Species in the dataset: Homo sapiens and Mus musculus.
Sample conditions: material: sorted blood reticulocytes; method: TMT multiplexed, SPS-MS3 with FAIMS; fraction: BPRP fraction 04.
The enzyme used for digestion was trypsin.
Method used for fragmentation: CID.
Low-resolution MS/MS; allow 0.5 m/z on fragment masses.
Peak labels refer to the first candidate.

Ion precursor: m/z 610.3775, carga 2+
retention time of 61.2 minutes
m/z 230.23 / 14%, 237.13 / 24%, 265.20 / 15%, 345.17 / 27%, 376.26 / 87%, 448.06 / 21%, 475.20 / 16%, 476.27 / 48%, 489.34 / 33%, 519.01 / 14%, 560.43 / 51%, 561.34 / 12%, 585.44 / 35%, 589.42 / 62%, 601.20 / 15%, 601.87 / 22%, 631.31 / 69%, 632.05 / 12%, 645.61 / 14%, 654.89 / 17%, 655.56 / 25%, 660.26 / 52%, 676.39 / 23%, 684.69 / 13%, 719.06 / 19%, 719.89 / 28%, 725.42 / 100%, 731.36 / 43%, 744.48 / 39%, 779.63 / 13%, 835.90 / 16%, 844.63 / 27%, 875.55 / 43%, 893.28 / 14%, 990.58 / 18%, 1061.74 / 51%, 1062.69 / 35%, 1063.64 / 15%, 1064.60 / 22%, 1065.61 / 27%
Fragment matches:
b1: 345.17
y1: 376.26
b2: 476.27
y2: 489.34
y3: 560.43
b3: 589.42
prec-H2O++: 601.20
y4: 631.31
b4: 660.26
b5: 731.36
y5: 744.48
y6: 875.55
Likeliest peptide: [TMT6plex]-DMLAALK[TMT6plex] [confident]
Formula: C49[13C]8H100N10[15N]2O14S
Share of listed intensity explained: 46%
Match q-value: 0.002